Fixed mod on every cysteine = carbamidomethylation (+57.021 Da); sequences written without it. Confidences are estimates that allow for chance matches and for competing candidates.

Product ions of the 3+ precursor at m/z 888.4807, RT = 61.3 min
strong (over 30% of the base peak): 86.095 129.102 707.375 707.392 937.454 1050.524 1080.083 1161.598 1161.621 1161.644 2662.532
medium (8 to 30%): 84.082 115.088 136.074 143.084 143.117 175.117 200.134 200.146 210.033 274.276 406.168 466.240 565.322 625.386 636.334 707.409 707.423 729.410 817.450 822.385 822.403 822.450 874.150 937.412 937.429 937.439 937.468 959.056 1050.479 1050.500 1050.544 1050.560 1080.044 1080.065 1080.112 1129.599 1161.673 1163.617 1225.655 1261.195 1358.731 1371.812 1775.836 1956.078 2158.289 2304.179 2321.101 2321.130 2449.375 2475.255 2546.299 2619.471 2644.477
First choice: [Carbamyl]-VAKYNQLLRIEEILDDAAVYAGR (likely)
Peak labels: immonium K-NH3 at 84.082, immonium L/I at 86.095, a1 at 115.088, immonium Y at 136.074, b1 at 143.084, y1 at 175.117, y4 at 466.240, b9 2+ at 565.322, y6 at 636.334, y7 at 707.375, y8 at 822.403, y9 at 937.439, y10 at 1050.524, y19 2+ at 1080.083, y20 2+ at 1161.598, y11 at 1163.617, y21 2+ at 1225.655, y22 2+ at 1261.195, y20-H2O at 2304.179

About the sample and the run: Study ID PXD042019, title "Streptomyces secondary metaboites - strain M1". Sample origin: Streptomyces globisporus. Recorded for this sample: strain: M1 (rhizosphere isolate); material: mycelium (intracellular proteins); time: 3 days; extract: tryptic/Lys-C peptides of TCA-precipitated protein. The peptides come from proteins digested with trypsin. Instrument: TripleTOF 5600.